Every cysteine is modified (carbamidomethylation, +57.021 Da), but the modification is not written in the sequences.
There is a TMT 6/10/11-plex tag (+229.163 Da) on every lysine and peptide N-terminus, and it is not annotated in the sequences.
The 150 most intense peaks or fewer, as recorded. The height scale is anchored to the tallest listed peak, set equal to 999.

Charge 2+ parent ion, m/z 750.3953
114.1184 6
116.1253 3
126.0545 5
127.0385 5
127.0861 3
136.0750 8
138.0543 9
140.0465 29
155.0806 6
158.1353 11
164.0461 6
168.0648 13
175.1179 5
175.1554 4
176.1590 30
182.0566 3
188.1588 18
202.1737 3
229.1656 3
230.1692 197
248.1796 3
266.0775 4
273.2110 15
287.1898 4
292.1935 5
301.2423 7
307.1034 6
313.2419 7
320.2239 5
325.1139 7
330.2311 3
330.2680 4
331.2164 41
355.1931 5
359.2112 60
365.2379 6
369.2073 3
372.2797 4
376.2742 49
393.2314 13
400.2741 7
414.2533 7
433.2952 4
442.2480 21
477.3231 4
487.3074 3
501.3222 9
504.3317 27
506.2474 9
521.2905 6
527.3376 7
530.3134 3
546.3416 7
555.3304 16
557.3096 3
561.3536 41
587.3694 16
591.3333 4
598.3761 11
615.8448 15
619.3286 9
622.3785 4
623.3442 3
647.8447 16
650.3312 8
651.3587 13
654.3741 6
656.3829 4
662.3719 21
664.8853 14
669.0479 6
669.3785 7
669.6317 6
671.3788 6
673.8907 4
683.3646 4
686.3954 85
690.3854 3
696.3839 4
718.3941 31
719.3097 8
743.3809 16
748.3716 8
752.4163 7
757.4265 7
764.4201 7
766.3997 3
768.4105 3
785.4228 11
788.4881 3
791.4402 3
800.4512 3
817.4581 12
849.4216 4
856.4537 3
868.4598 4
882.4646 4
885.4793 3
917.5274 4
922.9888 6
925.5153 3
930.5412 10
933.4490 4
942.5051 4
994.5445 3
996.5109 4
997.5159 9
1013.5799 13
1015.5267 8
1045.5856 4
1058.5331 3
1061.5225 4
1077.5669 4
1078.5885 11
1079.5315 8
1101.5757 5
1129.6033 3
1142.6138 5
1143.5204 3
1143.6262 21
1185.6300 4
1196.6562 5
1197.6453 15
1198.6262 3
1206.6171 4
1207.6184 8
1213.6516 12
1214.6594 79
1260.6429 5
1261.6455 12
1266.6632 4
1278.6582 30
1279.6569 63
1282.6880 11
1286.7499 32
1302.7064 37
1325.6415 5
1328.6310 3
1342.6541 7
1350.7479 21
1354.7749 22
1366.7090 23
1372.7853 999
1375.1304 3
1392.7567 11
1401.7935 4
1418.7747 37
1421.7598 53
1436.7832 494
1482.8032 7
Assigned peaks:
376.2742	y1
504.3317	y2
651.3587	y3
752.4163	y4
994.5445	y6
359.2112	b1
506.2474	b2
619.3286	b3
748.3716	b4
849.4216	b5
487.3074	y2-NH3
587.3694	y3-CH4SO
817.4581	y5-CH4SO
930.5412	y6-CH4SO
442.2480	b2-CH4SO
555.3304	b3-CH4SO
785.4228	b5-CH4SO
331.2164	a1
591.3333	a3
718.3941	p-CH4SO++
230.1692	tag ion
Proposed peptide: EM[+15.9949]LETM[+15.9949]QK
Confidence in the match: 0.90
Not ruled out: none
Modified residues: oxidation on M2 and oxidation on M6
Elemental formula: C57[13C]8H112N12[15N]2O21S2
Calculated mass: 1498.7777 Da
Precursor error: -1.1 ppm
Bond coverage: 7 of 7
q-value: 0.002
Residues whose order the peaks leave open: none

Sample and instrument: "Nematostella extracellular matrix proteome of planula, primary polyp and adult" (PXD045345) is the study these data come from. The biological source of the sample is Nematostella vectensis. Recorded for this sample: material: decellularized mesoglea (extracellular matrix). The sample was digested using trypsin. MS instrument: Q Exactive.